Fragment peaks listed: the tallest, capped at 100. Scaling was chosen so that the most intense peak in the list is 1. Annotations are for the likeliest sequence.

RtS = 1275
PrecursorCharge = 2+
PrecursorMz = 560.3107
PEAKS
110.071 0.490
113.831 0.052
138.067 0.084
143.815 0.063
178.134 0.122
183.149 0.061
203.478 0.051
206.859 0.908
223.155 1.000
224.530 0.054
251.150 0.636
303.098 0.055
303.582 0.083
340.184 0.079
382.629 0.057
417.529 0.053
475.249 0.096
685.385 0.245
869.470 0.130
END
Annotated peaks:
Imm-H	110.071
a2+	223.155
b2+	251.150
int PIE	340.184
y4+	475.249
y6+	685.385
y8+	869.470
Candidates, best first:
#1 HLPSPIEAQK 0.90
Formula: C50H82N14O15; Intensity explained: 62%; Bond coverage: 3 of 9; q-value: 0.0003; Observed mass: 1118.607 Da

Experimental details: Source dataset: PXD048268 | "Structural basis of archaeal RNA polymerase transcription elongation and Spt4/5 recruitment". Source species: Pyrococcus furiosus. Experimental condition: strain: HisOnly; material: His-tag affinity eluate from cell lysate; genotype: plasmid expressing 6xHis-tag only; treatment: pulldown bait: His-tag only (control); time: 12 hours growth; medium: half-strength SME with yeast extract, peptone, pyruvate; setting: 95 °C, anaerobic. The digestion used trypsin. The mass spectrometer was Q Exactive HF.